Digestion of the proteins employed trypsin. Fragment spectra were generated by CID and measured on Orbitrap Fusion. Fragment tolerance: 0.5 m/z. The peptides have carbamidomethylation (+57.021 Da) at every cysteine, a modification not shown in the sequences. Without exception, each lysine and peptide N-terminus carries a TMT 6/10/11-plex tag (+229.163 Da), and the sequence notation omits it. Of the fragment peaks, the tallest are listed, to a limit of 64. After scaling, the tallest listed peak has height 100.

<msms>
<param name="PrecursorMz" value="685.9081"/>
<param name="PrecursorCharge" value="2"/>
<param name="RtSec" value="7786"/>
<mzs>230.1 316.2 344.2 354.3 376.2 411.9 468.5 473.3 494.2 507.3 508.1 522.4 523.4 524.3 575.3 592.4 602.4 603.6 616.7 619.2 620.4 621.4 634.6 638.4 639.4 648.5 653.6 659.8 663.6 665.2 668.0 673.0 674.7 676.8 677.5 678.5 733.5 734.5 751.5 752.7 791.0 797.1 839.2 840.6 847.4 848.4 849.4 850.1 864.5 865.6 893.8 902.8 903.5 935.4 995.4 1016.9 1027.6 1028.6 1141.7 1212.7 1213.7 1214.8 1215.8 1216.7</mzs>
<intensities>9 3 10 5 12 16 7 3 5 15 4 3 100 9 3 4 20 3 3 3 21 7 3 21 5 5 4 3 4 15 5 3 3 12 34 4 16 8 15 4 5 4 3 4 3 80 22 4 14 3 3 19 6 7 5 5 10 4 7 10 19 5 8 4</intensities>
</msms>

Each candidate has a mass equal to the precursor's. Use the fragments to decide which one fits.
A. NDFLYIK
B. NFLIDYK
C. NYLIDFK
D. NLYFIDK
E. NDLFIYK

Best fit: C

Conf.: confident
Interpreted peaks: a1+ at 316.2, b1+ at 344.2, y1+ or y4++ at 376.2, b2+ at 507.3, y2+ at 523.4, y2+ isotope at 524.3, a3+ at 592.4, b3-H2O+ at 602.4, b3+ at 620.4, y3+ at 638.4, y3+ isotope at 639.4, p-H2O++ at 676.8, b4+ at 733.5, y4+ at 751.5, y4+ isotope at 752.7, b5+ at 848.4, b5+ isotope at 849.4, y5+ at 864.5, y5+ isotope at 865.6, y6+ at 1027.6, y6+ isotope at 1028.6